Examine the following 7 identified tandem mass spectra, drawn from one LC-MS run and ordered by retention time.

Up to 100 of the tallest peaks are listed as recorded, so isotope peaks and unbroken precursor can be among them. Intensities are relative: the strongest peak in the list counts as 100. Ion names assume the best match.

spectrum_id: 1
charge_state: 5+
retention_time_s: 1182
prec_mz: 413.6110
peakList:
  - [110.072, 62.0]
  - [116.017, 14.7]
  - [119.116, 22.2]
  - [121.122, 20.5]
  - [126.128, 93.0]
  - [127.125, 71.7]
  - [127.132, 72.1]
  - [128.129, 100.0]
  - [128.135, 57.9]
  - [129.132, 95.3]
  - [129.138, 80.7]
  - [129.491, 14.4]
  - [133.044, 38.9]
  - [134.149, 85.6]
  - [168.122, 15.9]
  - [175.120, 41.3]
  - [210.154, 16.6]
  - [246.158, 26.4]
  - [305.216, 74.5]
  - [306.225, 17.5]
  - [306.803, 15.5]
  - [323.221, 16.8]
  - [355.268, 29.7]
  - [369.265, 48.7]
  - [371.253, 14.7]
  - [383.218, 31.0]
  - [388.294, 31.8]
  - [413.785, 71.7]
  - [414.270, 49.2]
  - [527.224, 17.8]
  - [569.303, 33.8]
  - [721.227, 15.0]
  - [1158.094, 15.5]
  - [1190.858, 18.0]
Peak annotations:
y1+ +R	175.120
y2+ +A	246.158
y3+ +H	383.218
y4+ +W	569.303
b1++ +[+304.2071]-K[+304.2071]	369.265
immonium H	110.072
immonium C(cam)	133.044
tag ion	305.216
reporter ion	126.128
reporter ion	127.125
reporter ion	127.132
reporter ion	128.129
reporter ion	128.135
reporter ion	129.132
reporter ion	129.138
reporter ion	134.149
Match: [+304.2071]-K[+304.2071]C[+57.0215]DGC[+57.0215]EHWHAR
Confidence: almost certain, 99%
Matched intensity: 71%

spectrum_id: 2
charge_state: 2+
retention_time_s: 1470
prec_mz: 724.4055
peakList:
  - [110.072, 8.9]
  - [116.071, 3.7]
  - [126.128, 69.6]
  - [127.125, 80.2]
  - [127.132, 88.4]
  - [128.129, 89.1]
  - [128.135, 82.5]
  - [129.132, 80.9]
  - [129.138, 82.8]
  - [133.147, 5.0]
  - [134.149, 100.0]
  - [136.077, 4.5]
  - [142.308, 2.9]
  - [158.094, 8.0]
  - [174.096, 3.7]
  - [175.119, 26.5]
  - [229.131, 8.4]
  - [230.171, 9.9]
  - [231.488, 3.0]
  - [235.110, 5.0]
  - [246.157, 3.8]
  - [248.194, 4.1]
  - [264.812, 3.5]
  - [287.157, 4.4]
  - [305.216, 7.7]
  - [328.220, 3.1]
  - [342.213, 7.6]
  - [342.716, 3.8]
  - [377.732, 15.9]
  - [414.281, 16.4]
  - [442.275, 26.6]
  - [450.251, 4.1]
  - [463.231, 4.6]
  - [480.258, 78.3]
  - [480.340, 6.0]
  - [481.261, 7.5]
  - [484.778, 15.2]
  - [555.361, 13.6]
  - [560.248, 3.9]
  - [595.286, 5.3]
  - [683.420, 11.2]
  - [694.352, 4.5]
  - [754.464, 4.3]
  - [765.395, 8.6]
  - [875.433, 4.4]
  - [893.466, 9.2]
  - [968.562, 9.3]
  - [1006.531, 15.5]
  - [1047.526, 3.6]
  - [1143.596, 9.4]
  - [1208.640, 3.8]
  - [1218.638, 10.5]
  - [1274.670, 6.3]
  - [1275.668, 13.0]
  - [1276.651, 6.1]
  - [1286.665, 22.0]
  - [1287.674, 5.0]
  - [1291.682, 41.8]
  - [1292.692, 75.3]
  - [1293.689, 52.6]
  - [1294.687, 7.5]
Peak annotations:
y1+ +R	175.119
y2+ +A	246.157
y4+ +YA	480.258
y5+ +D	595.286
y6+ +V	694.352
y7+ +A	765.395
y8+ +Q	893.466
y9+ +L	1006.531
b1+ +[+304.2071]-H	442.275
b2+ +L	555.361
b3+ +Q	683.420
b4+ +A	754.464
b6+ +VD	968.562
b6++	484.778
y1-NH3+	158.094
y2-NH3+	229.131
y4-NH3+	463.231
y8-H2O+	875.433
a1+	414.281
int. YA	235.110
immonium H	110.072
immonium Y	136.077
tag ion	305.216
reporter ion	126.128
reporter ion	127.125
reporter ion	127.132
reporter ion	128.129
reporter ion	128.135
reporter ion	129.132
reporter ion	129.138
reporter ion	133.147
reporter ion	134.149
y4+ isotope	481.261
Match: [+304.2071]-HLQAVDYAAR
Confidence: almost certain, 99%
Matched intensity: 75%

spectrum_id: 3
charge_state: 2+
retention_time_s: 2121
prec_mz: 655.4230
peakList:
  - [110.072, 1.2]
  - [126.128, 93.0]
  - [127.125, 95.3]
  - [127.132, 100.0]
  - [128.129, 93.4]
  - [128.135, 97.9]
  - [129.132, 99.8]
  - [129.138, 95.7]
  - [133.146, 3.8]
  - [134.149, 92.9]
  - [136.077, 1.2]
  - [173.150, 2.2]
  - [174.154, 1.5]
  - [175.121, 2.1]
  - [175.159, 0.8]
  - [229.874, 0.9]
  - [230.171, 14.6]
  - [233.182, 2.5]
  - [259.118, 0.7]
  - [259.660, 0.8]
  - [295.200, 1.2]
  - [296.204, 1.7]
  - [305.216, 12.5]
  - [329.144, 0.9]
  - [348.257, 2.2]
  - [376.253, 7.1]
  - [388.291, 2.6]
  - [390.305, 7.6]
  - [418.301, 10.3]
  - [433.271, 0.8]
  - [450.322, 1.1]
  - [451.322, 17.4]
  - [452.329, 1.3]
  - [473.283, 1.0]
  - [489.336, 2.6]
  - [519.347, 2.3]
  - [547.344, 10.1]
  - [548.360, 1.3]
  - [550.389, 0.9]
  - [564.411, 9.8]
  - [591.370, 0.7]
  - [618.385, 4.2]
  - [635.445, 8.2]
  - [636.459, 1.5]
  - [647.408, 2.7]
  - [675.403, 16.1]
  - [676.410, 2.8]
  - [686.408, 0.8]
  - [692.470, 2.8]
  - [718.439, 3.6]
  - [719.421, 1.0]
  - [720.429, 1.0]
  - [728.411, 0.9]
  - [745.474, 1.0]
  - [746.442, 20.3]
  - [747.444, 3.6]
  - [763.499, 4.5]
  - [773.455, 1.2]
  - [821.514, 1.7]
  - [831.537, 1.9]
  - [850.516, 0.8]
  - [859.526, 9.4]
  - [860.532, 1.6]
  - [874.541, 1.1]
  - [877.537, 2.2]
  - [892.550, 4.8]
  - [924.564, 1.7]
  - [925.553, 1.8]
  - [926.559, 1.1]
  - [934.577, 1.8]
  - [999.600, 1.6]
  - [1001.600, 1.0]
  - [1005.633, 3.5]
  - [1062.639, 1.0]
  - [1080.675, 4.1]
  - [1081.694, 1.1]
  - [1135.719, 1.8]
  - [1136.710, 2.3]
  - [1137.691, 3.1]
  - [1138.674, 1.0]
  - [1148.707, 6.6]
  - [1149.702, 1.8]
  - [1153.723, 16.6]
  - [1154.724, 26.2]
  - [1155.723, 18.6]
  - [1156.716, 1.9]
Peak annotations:
y1+ +K[+304.2071]	451.322
y2+ +L	564.411
y3+ +A	635.445
y4+ +G	692.470
y5+ +E	821.514
b1+ +[+304.2071]-A	376.253
b2+ +L	489.336
b3+ +E	618.385
b4+ +G	675.403
b5+ +A	746.442
b6+ +L	859.526
a1+	348.257
a4+	647.408
a6+	831.537
tag ion	305.216
reporter ion	126.128
reporter ion	127.125
reporter ion	127.132
reporter ion	128.129
reporter ion	128.135
reporter ion	129.132
reporter ion	129.138
reporter ion	133.146
reporter ion	134.149
y1+ isotope	452.329
b4+ isotope	676.410
b5+ isotope	747.444
b6+ isotope	860.532
Match: [+304.2071]-ALEGALK[+304.2071]
Confidence: almost certain, 98%
Matched intensity: 82%

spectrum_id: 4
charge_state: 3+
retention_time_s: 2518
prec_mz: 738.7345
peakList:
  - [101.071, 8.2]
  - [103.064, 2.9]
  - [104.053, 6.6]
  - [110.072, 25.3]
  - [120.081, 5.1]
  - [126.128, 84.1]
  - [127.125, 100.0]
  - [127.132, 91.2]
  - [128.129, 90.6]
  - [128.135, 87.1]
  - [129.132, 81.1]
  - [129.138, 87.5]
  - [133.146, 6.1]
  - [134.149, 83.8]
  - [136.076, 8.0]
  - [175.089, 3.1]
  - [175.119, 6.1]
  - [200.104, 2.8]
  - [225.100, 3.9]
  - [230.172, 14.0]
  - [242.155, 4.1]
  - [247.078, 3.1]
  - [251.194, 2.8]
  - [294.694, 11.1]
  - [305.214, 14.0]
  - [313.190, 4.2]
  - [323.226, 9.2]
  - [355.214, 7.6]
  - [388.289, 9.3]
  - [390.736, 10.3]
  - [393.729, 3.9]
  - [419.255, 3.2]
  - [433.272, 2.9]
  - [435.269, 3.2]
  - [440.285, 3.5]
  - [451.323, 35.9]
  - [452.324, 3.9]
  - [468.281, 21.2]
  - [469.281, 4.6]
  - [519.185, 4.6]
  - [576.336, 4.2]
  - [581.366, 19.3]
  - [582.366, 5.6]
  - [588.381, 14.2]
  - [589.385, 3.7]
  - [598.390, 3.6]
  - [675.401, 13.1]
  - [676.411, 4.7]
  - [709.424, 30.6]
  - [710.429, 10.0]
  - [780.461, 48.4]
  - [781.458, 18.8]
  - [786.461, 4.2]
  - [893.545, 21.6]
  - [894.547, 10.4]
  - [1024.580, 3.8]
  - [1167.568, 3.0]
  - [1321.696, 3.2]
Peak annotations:
y1+ +K[+304.2071]	451.323
y2+ +H	588.381
y2++	294.694
b1+ +[+304.2071]-Y	468.281
b2+ +L	581.366
b3+ +Q	709.424
b4+ +A	780.461
b5+ +I	893.545
b6+ +M	1024.580
y4-NH3++	393.729
a1+	440.285
int. QA	200.104
int. SH	225.100
int. MD	247.078
int. LQA	313.190
immonium Q	101.071
immonium M	104.053
immonium H	110.072
immonium Y	136.076
tag ion	305.214
reporter ion	126.128
reporter ion	127.125
reporter ion	127.132
reporter ion	128.129
reporter ion	128.135
reporter ion	129.132
reporter ion	129.138
reporter ion	133.146
reporter ion	134.149
y1+ isotope	452.324
b1+ isotope	469.281
b2+ isotope	582.366
y2+ isotope	589.385
b3+ isotope	710.429
b4+ isotope	781.458
b5+ isotope	894.547
Match: [+304.2071]-YLQAIMDSNAQSHK[+304.2071]
Confidence: almost certain, 99%
Matched intensity: 89%

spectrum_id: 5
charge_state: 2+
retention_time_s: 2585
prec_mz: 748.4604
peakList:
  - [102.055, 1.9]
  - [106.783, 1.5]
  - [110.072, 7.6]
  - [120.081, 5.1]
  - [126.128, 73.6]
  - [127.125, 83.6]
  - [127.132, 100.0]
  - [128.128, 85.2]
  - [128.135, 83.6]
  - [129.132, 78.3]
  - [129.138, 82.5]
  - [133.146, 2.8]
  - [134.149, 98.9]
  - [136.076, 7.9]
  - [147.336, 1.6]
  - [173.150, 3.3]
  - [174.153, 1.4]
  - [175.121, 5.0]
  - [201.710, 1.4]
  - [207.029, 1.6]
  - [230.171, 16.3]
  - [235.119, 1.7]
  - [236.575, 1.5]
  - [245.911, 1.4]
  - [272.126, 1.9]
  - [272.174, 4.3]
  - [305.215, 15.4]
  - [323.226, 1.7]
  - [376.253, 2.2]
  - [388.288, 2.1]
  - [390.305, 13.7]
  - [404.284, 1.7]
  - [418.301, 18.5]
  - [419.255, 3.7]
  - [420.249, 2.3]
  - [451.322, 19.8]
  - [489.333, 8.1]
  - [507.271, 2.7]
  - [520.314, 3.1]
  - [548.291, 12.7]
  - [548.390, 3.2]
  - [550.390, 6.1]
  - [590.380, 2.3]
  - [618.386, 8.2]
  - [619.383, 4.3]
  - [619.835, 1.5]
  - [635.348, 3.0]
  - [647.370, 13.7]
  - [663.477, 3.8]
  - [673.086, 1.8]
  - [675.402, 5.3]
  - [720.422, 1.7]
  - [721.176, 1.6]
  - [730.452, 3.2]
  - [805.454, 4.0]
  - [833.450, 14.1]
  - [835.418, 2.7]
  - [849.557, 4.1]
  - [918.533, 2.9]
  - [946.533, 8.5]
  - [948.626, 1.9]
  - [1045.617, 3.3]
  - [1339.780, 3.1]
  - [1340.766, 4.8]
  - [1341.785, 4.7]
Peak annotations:
y1+ +K[+304.2071]	451.322
y2+ +V	550.390
y3+ +L	663.477
y4+ +W	849.557
y5+ +V	948.626
b1+ +[+304.2071]-N	419.255
b3+ +EV	647.370
b4+ +W	833.450
b5+ +L	946.533
b6+ +V	1045.617
a2+	520.314
a4+	805.454
immonium E	102.055
tag ion	305.215
reporter ion	126.128
reporter ion	127.125
reporter ion	127.132
reporter ion	128.128
reporter ion	128.135
reporter ion	129.132
reporter ion	129.138
reporter ion	133.146
reporter ion	134.149
Match: [+304.2071]-NEVWLVK[+304.2071]
Confidence: almost certain, 99%
Matched intensity: 81%

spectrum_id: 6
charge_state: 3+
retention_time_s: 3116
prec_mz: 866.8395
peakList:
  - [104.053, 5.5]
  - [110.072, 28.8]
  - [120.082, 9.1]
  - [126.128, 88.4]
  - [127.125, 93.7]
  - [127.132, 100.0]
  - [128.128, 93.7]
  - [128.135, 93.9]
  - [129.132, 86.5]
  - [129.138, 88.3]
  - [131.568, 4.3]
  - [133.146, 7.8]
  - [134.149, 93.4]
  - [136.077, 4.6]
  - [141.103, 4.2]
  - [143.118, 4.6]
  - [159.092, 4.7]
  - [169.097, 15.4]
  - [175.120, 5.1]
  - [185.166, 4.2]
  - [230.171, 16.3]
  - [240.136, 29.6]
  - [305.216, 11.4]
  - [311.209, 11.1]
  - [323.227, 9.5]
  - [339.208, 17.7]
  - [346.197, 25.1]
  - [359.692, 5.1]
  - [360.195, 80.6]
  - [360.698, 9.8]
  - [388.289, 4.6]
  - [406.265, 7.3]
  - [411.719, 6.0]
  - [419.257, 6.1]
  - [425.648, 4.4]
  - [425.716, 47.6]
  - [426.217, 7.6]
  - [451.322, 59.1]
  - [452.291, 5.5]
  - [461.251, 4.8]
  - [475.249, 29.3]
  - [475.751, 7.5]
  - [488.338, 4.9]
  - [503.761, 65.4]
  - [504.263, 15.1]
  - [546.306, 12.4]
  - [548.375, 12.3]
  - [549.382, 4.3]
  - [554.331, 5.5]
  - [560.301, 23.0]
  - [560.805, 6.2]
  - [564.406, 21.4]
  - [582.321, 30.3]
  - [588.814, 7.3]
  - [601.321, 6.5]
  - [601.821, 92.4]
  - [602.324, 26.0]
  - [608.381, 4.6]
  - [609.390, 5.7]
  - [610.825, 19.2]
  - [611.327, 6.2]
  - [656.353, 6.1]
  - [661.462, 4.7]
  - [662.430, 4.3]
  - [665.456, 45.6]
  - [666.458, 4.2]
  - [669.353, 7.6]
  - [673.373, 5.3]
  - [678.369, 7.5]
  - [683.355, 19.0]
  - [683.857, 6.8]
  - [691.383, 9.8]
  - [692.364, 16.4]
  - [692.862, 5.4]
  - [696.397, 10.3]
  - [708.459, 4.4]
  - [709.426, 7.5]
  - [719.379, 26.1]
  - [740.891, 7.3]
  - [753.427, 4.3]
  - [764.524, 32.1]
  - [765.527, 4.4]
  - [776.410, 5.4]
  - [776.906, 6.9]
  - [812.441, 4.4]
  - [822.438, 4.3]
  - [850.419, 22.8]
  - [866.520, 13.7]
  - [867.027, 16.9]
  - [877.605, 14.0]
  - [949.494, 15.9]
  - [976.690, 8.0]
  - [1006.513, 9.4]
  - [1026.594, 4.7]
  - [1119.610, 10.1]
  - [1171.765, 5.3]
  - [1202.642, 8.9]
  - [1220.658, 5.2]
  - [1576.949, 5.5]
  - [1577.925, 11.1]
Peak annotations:
y1+ +K[+304.2071]	451.322
y2+ +L	564.406
y3+ +T	665.456
y4+ +V	764.524
y5+ +I	877.605
y6+ +V	976.690
b1+ +[+304.2071]-N	419.257
b2+ +Y	582.321
b3+ +H	719.379
b3++	360.195
b4+ +M	850.419
b4++	425.716
b5+ +V	949.494
b5++	475.249
b6+ +G	1006.513
b6++	503.761
b7+ +L	1119.610
b7++	560.301
b8+ +T	1220.658
b8++	610.825
b9++ +Y	692.364
b10++ +P	740.891
b11++ +A	776.410
b8-H2O+	1202.642
b8-H2O++	601.821
b9-H2O++	683.355
a2+	554.331
a3+	691.383
int. PA-CO	141.103
int. PA	169.097
int. PAA	240.136
int. PAAVI	452.291
immonium M	104.053
immonium H	110.072
immonium Y	136.077
tag ion	305.216
reporter ion	126.128
reporter ion	127.125
reporter ion	127.132
reporter ion	128.128
reporter ion	128.135
reporter ion	129.132
reporter ion	129.138
reporter ion	133.146
reporter ion	134.149
b3++ isotope	360.698
b4++ isotope	426.217
b5++ isotope	475.751
b6++ isotope	504.263
b7++ isotope	560.805
b8-H2O++ isotope	602.324
b8++ isotope	611.327
y3+ isotope	666.458
b9-H2O++ isotope	683.857
b9++ isotope	692.862
y4+ isotope	765.527
b11++ isotope	776.906
Match: [+304.2071]-NYHMVGLTYPAAVIVTLK[+304.2071]
Confidence: almost certain, 99%
Matched intensity: 84%
Probably mixed in: [+304.2071]-ALGYFAVVTGK[+304.2071]/2 at m/z 867.53, with y3+ 609.390, y4+ 708.459, b4+ 709.426, b7+ 1026.594

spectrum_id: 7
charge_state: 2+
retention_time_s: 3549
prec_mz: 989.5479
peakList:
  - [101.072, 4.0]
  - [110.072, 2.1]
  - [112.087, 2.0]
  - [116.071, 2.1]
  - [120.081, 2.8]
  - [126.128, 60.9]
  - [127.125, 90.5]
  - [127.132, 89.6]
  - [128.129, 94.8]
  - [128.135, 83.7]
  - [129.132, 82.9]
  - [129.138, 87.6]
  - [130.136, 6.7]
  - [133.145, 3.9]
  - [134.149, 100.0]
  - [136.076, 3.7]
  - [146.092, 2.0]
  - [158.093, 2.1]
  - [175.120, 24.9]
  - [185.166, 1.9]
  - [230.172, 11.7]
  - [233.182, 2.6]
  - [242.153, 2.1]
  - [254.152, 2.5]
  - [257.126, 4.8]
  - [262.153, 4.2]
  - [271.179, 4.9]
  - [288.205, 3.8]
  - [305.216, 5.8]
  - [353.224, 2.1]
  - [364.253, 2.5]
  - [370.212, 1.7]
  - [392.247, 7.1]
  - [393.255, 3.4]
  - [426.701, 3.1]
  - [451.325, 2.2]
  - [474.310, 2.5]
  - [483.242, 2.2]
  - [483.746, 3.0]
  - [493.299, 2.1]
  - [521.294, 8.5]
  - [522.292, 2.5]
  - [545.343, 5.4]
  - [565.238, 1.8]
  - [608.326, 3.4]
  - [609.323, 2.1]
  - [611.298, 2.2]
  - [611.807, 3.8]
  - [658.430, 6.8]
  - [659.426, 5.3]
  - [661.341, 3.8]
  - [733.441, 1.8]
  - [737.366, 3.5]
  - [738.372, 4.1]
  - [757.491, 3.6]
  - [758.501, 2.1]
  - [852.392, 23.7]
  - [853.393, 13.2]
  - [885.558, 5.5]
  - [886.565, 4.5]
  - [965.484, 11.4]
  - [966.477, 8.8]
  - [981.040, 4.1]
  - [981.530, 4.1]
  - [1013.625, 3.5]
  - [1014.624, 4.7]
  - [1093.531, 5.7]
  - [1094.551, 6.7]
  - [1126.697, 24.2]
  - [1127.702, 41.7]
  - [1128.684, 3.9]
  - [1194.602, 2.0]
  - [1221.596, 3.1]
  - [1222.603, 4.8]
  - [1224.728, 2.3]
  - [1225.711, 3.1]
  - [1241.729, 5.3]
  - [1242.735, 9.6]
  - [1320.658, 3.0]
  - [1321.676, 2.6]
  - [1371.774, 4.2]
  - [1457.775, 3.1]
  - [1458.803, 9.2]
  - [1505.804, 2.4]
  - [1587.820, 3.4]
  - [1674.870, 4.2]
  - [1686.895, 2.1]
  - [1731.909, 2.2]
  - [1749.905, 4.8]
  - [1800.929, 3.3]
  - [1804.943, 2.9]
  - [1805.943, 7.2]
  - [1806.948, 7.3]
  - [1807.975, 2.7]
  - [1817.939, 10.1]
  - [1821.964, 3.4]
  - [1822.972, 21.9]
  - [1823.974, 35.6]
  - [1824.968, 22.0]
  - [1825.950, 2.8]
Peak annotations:
y1+ +R	175.120
y2+ +L	288.205
y4+ +SV	474.310
y5+ +A	545.343
y6+ +I	658.430
y7+ +V	757.491
y8+ +Q	885.558
y9+ +Q	1013.625
y10+ +L	1126.697
y11+ +D	1241.729
y13+ +SE	1457.775
b1+ +[+304.2071]-S	392.247
b2+ +E	521.294
b3+ +S	608.326
b4+ +E	737.366
b5+ +D	852.392
b6+ +L	965.484
b7+ +Q	1093.531
b8+ +Q	1221.596
b9+ +V	1320.658
y1-NH3+	158.093
y2-NH3+	271.179
a1+	364.253
a2+	493.299
prec-NH3++	981.040
int. LQQ	370.212
immonium Q	101.072
immonium R-NH3	112.087
tag ion	305.216
reporter ion	126.128
reporter ion	127.125
reporter ion	127.132
reporter ion	128.129
reporter ion	128.135
reporter ion	129.132
reporter ion	129.138
reporter ion	130.136
reporter ion	133.145
reporter ion	134.149
b2+ isotope	522.292
b3+ isotope	609.323
y7+ isotope	758.501
b5+ isotope	853.393
y8+ isotope	886.565
Match: [+304.2071]-SESEDLQQVIASVLR
Confidence: almost certain, 99%
Matched intensity: 74%

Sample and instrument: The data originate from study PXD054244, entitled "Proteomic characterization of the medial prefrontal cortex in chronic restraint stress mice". The sample was sourced from Mus musculus. Sample conditions: material: medial prefrontal cortex. The protease used was trypsin. Instrument = Orbitrap Fusion Lumos.